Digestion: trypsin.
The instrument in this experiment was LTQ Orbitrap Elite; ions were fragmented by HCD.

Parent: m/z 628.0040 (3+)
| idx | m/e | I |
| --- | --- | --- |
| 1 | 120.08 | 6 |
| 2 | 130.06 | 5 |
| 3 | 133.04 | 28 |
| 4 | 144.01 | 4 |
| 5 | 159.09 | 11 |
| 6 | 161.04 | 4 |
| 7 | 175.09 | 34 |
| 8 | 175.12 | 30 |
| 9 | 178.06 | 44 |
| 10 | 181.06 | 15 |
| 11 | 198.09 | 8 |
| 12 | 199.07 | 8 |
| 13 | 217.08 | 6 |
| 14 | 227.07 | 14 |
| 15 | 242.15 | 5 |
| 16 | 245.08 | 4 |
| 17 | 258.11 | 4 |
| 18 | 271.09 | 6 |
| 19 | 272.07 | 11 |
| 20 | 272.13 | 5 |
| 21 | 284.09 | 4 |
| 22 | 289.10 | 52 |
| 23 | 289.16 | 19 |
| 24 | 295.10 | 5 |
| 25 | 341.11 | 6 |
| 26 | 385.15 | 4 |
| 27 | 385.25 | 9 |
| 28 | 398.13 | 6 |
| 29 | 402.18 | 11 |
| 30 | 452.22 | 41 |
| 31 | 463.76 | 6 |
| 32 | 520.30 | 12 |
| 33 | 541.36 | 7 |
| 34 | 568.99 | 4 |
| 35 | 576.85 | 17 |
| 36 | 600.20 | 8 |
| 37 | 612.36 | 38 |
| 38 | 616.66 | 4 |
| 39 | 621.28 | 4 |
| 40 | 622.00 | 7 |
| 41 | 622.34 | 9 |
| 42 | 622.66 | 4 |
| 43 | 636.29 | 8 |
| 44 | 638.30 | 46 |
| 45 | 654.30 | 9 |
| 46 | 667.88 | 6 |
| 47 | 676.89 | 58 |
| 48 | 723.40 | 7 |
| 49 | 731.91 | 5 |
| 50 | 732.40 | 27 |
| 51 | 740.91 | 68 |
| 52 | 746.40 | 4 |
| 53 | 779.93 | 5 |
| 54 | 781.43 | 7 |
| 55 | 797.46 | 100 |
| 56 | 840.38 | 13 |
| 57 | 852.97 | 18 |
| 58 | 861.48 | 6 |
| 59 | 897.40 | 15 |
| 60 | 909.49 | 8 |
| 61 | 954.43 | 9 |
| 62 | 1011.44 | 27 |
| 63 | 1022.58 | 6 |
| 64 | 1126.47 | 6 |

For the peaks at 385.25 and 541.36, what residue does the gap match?
The spacing comes out at 156.11. That corresponds to arginine (R), residue mass 156.10.

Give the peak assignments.
175.12 is y1 | 385.25 is y3 | 541.36 is y4 | 463.76 is y7++ | 520.30 is y8++ | 576.85 is y9++ | 612.36 is y10++ | 676.89 is y11++ | 740.91 is y12++ | 797.46 is y13++ | 861.48 is y14++ | 289.10 is b2 | 402.18 is b3 | 781.43 is y6-NH3 | 909.49 is y7-NH3 | 1022.58 is y8-NH3 | 667.88 is y11-H2O++ | 731.91 is y12-H2O++ | 732.40 is y12-NH3++ | 852.97 is y14-NH3++ | 271.09 is b2-H2O | 272.07 is b2-NH3 | 385.15 is b3-NH3 | 133.04 is a1 | 622.00 is p-H2O+++ | 242.15 is int(QL) | 258.11 is int(QE) | 622.34 is p-H2O+++ iso1

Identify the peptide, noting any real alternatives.
C[Carbamidomethyl]QLQEALLQQERPIR, probability 99%

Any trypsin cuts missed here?
Count: 0.

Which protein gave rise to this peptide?
Fibrinogen beta chain (FGB, P02675), residues 110 to 124.